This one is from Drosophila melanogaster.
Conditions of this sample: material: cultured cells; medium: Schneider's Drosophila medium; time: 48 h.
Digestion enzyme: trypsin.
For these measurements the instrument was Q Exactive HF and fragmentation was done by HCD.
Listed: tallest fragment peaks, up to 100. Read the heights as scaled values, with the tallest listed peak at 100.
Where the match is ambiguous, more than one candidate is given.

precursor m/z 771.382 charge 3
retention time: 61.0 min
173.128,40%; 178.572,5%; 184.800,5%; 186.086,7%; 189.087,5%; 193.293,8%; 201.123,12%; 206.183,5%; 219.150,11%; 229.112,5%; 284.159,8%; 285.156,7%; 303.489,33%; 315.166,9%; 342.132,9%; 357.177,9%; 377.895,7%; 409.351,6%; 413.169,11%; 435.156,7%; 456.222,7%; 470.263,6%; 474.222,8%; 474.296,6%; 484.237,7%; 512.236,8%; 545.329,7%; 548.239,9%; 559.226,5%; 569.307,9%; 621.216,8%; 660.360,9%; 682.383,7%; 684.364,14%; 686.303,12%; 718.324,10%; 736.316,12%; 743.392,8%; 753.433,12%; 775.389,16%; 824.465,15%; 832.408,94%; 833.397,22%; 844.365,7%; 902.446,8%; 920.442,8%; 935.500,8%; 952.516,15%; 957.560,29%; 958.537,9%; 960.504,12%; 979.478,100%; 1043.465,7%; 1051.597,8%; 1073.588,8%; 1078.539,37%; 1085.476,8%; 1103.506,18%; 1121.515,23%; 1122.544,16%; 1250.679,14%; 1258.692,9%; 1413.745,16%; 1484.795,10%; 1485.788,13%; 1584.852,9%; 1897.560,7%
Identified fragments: 474.30 -> y4 | 545.33 -> y5 | 660.36 -> y6 | 775.39 -> y7 | 832.41 -> y8 | 979.48 -> y9 | 1078.54 -> y10 | 189.09 -> b2 | 736.32 -> b7 | 920.44 -> b9 | 1121.52 -> b12 | 284.16 -> b3-H2O | 902.45 -> b9-H2O | 1103.51 -> b12-H2O | 435.16 -> int. TDM(+15.99)A
Proposed peptide: STLTDM(+15.99)AIASGGIVFGDDADLVK [99%]
Modified residues: oxidation on M6
Molecular formula: C99H162N24O37S
Calculated mass: 2311.1253 Da
Share of listed intensity explained: 39%
Bonds covered: 11 of 22
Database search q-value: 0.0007
Source protein: Heat shock protein 60A (Hsp60A, O02649)
Position in protein: 307-329
Species: Drosophila melanogaster
Order taken from the database: S1-T2, L3-A7, I8-A9, S10-G12, D20-K23
Likely interfering peptide: SINPDEAVAYGAAVQAAILHGDK [z=3] - 201.12 -> b2 | 315.17 -> b3 | 456.22 -> y4 | 569.31 -> y5 | 753.43 -> y7 | 824.47 -> y8 | 1051.60 -> y10 | 1413.75 -> y14 | 1484.80 -> y15